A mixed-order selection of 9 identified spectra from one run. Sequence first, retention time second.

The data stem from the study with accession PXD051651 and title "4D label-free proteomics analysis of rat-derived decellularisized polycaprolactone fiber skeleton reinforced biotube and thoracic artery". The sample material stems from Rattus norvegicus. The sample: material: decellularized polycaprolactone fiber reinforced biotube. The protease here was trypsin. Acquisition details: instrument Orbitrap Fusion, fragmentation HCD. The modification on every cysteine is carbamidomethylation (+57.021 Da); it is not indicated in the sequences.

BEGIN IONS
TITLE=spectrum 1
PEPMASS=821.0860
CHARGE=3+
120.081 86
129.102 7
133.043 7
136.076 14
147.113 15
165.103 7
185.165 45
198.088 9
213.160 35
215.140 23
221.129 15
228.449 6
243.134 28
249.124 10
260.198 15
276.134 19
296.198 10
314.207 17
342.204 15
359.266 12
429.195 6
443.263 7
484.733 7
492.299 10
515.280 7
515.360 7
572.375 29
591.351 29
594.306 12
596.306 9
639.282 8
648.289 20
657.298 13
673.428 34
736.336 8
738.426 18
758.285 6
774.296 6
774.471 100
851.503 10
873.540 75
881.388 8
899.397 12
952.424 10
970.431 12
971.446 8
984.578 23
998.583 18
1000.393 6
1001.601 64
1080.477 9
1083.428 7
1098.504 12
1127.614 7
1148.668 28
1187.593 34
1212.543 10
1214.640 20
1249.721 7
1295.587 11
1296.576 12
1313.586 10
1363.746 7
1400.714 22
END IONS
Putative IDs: {"VLTFCDYAQNTFQVTTGGVVLK": "secure"}
Fragment assignments:
| m/z | ion |
|---|---|
| 120.081 | immonium F |
| 129.102 | y(1)-H2O |
| 133.043 | immonium C(cam) |
| 136.076 | immonium Y |
| 147.113 | y(1) |
| 185.165 | a(2) |
| 213.160 | b(2) |
| 215.140 | int(LT) |
| 221.129 | int(TF-CO) |
| 249.124 | int(TF) |
| 260.198 | y(2) |
| 276.134 | int(FQ) |
| 296.198 | b(3)-H2O |
| 314.207 | b(3) |
| 359.266 | y(3) |
| 443.263 | b(4)-H2O |
| 492.299 | y(10)-H2O²⁺ |
| 515.360 | y(5) |
| 572.375 | y(6) |
| 673.428 | y(7) |
| 736.336 | b(6) |
| 774.471 | y(8) |
| 873.540 | y(9) |
| 881.388 | b(7)-H2O |
| 899.397 | b(7) |
| 952.424 | b(8)-H2O |
| 970.431 | b(8) |
| 984.578 | y(10)-NH3 |
| 1001.601 | y(10) |
| 1080.477 | b(9)-H2O |
| 1098.504 | b(9) |
| 1148.668 | y(11) |
| 1212.543 | b(10) |
| 1249.721 | y(12) |
| 1295.587 | b(11)-H2O |
| 1296.576 | b(11)-NH3 |
| 1313.586 | b(11) |
| 1363.746 | y(13) |
Eluted at 84.6 min

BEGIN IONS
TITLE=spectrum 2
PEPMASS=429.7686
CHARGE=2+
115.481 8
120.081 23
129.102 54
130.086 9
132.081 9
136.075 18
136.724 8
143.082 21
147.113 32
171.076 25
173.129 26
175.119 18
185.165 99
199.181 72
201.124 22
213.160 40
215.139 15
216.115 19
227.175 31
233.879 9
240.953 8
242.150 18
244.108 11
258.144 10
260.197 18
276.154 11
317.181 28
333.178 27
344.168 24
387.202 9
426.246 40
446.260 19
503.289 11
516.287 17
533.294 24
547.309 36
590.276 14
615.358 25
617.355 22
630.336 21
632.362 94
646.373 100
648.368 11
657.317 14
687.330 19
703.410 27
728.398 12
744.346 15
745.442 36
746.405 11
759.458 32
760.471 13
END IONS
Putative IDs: {"VLLSLGEK": "secure"}
Fragment assignments:
| m/z | ion |
|---|---|
| 129.102 | y(1)-H2O |
| 130.086 | y(1)-NH3 |
| 147.113 | y(1) |
| 185.165 | a(2) |
| 213.160 | b(2) |
| 258.144 | y(2)-H2O |
| 276.154 | y(2) |
| 333.178 | y(3) |
| 446.260 | y(4) |
| 533.294 | y(5) |
| 646.373 | y(6) |
| 759.458 | y(7) |
Eluted at 30.2 min

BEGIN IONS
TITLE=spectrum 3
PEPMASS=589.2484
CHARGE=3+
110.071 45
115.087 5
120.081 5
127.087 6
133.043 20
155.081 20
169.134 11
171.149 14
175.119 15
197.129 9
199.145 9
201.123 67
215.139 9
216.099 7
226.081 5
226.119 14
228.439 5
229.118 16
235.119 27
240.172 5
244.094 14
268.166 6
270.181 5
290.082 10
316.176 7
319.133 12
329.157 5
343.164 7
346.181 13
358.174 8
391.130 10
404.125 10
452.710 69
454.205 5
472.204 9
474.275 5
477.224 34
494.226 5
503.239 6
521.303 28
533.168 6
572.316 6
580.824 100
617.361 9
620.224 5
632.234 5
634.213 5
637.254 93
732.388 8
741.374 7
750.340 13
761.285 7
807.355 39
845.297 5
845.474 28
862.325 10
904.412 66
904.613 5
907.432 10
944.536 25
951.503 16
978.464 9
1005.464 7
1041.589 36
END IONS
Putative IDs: {"DINECETPGICMNGR": "secure"}
Fragment assignments:
| m/z | ion |
|---|---|
| 127.087 | int(PG-CO) |
| 133.043 | immonium C(cam) |
| 155.081 | int(PG) |
| 175.119 | y(1) |
| 201.123 | a(2) |
| 216.099 | int(NE-CO) |
| 226.081 | int(NE-H2O) |
| 229.118 | b(2) |
| 244.094 | int(NE) |
| 268.166 | int(PGI) |
| 290.082 | int(EC) |
| 319.133 | y(5)²⁺ |
| 329.157 | y(3)-NH3 |
| 343.164 | b(3) |
| 346.181 | y(3) |
| 391.130 | int(CET) |
| 404.125 | int(NEC) |
| 452.710 | y(8)²⁺ |
| 472.204 | b(4) |
| 477.224 | y(4) |
| 494.226 | y(9)-H2O²⁺ |
| 503.239 | y(9)²⁺ |
| 533.168 | int(NECE) |
| 620.224 | y(5)-NH3 |
| 632.234 | b(5) |
| 637.254 | y(5) |
| 750.340 | y(6) |
| 761.285 | b(6) |
| 807.355 | y(7) |
| 845.297 | b(7)-NH3 |
| 862.325 | b(7) |
| 904.412 | y(8) |
| 1005.464 | y(9) |
Further peaks fit a co-eluting peptide: HPVLDESLIR (2+, m/z 589.83): b(2) 235.119, y(5) 617.361, y(6) 732.388, y(7) 845.474, y(8) 944.536, y(9) 1041.589
Eluted at 38.2 min

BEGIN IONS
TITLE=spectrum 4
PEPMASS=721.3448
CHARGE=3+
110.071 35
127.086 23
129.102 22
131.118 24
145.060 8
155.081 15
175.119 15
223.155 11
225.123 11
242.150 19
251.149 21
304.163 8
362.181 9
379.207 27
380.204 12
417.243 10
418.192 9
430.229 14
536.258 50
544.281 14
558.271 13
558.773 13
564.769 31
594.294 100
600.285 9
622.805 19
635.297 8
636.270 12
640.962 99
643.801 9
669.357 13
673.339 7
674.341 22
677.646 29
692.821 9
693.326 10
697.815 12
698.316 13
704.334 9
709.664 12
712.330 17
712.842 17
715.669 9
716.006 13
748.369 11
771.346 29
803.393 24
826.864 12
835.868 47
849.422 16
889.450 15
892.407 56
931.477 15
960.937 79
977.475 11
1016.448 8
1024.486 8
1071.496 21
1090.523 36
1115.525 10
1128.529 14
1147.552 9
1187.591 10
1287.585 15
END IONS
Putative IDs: {"IQHLEFSCSEKEQEIER": "secure"}
Fragment assignments:
| m/z | ion |
|---|---|
| 110.071 | immonium H |
| 175.119 | y(1) |
| 225.123 | b(2)-NH3 |
| 242.150 | b(2) |
| 304.163 | y(2) |
| 362.181 | b(3)-NH3 |
| 379.207 | b(3) |
| 417.243 | y(3) |
| 640.962 | y(15)³⁺ |
| 674.341 | y(5) |
| 697.815 | y(11)²⁺ |
| 698.316 | y(11)²⁺ 13C |
| 715.669 | precursor-NH3³⁺ |
| 716.006 | precursor-NH3³⁺ 13C |
| 771.346 | y(12)²⁺ |
| 803.393 | y(6) |
| 826.864 | y(13)-H2O²⁺ |
| 835.868 | y(13)²⁺ |
| 892.407 | y(14)²⁺ |
| 931.477 | y(7) |
| 960.937 | y(15)²⁺ |
| 1016.448 | y(16)-NH3²⁺ |
| 1147.552 | y(9) |
Eluted at 26.8 min

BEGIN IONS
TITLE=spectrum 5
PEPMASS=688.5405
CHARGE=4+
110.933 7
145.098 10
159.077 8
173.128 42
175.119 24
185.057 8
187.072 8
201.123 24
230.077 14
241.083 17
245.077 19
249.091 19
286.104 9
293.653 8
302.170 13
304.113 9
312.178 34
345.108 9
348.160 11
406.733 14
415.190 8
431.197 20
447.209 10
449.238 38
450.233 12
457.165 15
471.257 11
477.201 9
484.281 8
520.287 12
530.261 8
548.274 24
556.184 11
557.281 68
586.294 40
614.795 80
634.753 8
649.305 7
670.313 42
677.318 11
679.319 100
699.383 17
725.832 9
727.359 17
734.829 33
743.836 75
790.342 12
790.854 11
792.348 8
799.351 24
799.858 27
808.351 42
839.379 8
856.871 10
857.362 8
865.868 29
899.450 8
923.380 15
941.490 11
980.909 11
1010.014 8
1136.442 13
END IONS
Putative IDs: {"SLTM[+15.9949]VEDNDDEEEDGDELLHHHR": "secure"}
Fragment assignments:
| m/z | ion |
|---|---|
| 173.128 | a(2) |
| 175.119 | y(1) |
| 201.123 | b(2) |
| 230.077 | int(DN) |
| 245.077 | int(ED) |
| 249.091 | int(TM[+15.9949]) |
| 293.653 | y(4)²⁺ |
| 302.170 | b(3) |
| 312.178 | y(2) |
| 348.160 | int(TM[+15.9949]V) |
| 406.733 | y(6)²⁺ |
| 431.197 | b(4)-H2O |
| 449.238 | y(3) |
| 471.257 | y(7)²⁺ |
| 477.201 | int(TM[+15.9949]VE) |
| 530.261 | b(5)-H2O |
| 548.274 | b(5) |
| 557.281 | y(9)²⁺ |
| 586.294 | y(4) |
| 614.795 | y(10)²⁺ |
| 670.313 | y(11)-H2O²⁺ |
| 677.318 | b(6) |
| 679.319 | y(11)²⁺ |
| 699.383 | y(5) |
| 734.829 | y(12)-H2O²⁺ |
| 743.836 | y(12)²⁺ |
| 792.348 | b(7) |
| 799.351 | y(13)-H2O²⁺ |
| 799.858 | y(13)-NH3²⁺ |
| 808.351 | y(13)²⁺ |
| 856.871 | y(14)-H2O²⁺ |
| 857.362 | y(14)-NH3²⁺ |
| 865.868 | y(14)²⁺ |
| 923.380 | y(15)²⁺ |
| 941.490 | y(7) |
| 1136.442 | b(10) |
Eluted at 30.2 min

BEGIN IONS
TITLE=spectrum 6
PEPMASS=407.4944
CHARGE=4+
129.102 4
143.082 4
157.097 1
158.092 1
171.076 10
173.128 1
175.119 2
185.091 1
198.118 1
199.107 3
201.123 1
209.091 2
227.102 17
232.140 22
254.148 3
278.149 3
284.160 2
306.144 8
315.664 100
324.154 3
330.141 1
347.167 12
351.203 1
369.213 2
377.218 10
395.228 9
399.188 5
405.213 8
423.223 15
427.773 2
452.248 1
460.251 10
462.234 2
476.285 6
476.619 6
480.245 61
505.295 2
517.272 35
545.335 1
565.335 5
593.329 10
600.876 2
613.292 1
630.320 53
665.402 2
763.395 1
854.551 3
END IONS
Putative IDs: {"ISPEAFKPLVKLER": "secure"}
Fragment assignments:
| m/z | ion |
|---|---|
| 158.092 | y(1)-NH3 |
| 173.128 | a(2) |
| 175.119 | y(1) |
| 201.123 | b(2) |
| 427.773 | y(7)²⁺ |
| 476.285 | y(12)³⁺ |
| 476.619 | y(12)³⁺ 13C |
| 480.245 | b(5)-H2O |
| 505.295 | y(13)³⁺ |
| 545.335 | y(4) |
| 600.876 | y(10)²⁺ |
| 665.402 | y(11)²⁺ |
| 854.551 | y(7) |
Eluted at 56.4 min

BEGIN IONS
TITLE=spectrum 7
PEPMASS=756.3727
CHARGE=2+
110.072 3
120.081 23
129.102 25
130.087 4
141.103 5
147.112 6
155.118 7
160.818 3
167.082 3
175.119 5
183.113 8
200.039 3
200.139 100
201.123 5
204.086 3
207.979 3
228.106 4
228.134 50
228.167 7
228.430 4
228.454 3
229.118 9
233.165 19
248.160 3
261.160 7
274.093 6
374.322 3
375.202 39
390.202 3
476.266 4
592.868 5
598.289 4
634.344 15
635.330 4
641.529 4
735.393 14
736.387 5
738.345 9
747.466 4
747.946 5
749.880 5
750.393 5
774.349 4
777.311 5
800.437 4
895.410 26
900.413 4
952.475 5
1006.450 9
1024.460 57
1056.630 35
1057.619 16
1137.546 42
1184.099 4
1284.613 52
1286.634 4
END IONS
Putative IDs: {"NIFIECTGTDLTK": "secure"}
Fragment assignments:
| m/z | ion |
|---|---|
| 120.081 | immonium F |
| 129.102 | y(1)-H2O |
| 130.087 | y(1)-NH3 |
| 147.112 | y(1) |
| 200.139 | a(2) |
| 201.123 | int(DL-CO) |
| 228.134 | b(2) |
| 229.118 | int(DL) |
| 233.165 | int(IF-CO) |
| 248.160 | y(2) |
| 261.160 | int(IF) |
| 375.202 | b(3) |
| 390.202 | int(FIE) |
| 476.266 | y(4) |
| 634.344 | y(6) |
| 735.393 | y(7) |
| 895.410 | y(8) |
| 1006.450 | y(9)-H2O |
| 1024.460 | y(9) |
| 1137.546 | y(10) |
| 1284.613 | y(11) |
Eluted at 56.7 min

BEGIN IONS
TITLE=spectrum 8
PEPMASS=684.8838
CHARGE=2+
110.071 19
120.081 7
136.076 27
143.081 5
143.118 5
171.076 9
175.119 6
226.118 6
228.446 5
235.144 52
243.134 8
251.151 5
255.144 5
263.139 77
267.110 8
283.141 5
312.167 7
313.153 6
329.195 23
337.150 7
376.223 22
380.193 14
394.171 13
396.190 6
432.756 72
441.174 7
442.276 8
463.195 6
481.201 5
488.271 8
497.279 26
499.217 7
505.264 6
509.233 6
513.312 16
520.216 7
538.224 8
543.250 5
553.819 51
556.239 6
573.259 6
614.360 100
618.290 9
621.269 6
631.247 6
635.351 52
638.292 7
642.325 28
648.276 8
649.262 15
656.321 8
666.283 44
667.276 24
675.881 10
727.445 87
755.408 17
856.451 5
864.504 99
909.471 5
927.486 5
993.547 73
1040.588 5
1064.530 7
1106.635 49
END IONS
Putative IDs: {"VYLEHITAIGPR": "secure"}
Fragment assignments:
| m/z | ion |
|---|---|
| 110.071 | immonium H |
| 136.076 | immonium Y |
| 175.119 | y(1) |
| 235.144 | a(2) |
| 243.134 | int(LE) |
| 251.151 | int(HI) |
| 255.144 | y(2)-NH3 |
| 263.139 | b(2) |
| 267.110 | int(EH) |
| 312.167 | y(3)-NH3 |
| 329.195 | y(3) |
| 376.223 | b(3) |
| 380.193 | int(LEH) |
| 432.756 | y(8)²⁺ |
| 442.276 | y(4) |
| 488.271 | y(9)-H2O²⁺ |
| 497.279 | y(9)²⁺ |
| 505.264 | b(4) |
| 513.312 | y(5) |
| 553.819 | y(10)²⁺ |
| 614.360 | y(6) |
| 635.351 | y(11)²⁺ |
| 642.325 | b(5) |
| 675.881 | precursor-H2O²⁺ |
| 727.445 | y(7) |
| 755.408 | b(6) |
| 856.451 | b(7) |
| 864.504 | y(8) |
| 927.486 | b(8) |
| 993.547 | y(9) |
| 1106.635 | y(10) |
Eluted at 46.5 min

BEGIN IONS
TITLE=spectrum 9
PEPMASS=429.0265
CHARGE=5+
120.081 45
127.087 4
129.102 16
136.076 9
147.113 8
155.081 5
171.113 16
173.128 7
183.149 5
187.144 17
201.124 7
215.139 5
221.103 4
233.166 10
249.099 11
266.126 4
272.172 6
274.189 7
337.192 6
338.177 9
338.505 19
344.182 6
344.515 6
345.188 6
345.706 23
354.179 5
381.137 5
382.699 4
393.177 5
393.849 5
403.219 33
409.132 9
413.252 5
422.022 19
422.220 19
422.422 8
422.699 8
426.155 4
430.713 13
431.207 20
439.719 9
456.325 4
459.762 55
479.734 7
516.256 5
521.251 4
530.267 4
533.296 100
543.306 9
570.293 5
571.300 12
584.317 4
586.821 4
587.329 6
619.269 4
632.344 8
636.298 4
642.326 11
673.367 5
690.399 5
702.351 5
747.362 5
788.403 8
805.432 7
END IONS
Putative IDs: {"QHCPLKNPTFLDYVRPR": "secure"}
Fragment assignments:
| m/z | ion |
|---|---|
| 120.081 | immonium F |
| 136.076 | immonium Y |
| 249.099 | b(2)-NH3 |
| 266.126 | b(2) |
| 272.172 | y(2) |
| 337.192 | y(5)-NH3²⁺ |
| 345.706 | y(5)²⁺ |
| 382.699 | b(6)²⁺ |
| 403.219 | y(6)²⁺ |
| 409.132 | b(3)-NH3 |
| 426.155 | b(3) |
| 430.713 | b(7)-H2O²⁺ |
| 431.207 | b(7)-NH3²⁺ |
| 439.719 | b(7)²⁺ |
| 459.762 | y(7)²⁺ |
| 479.734 | b(8)-NH3²⁺ |
| 533.296 | y(8)²⁺ |
| 619.269 | b(5)-NH3 |
| 632.344 | y(10)²⁺ |
| 636.298 | b(5) |
| 690.399 | y(5) |
| 747.362 | b(6)-NH3 |
| 788.403 | y(6)-NH3 |
| 805.432 | y(6) |
Eluted at 45.6 min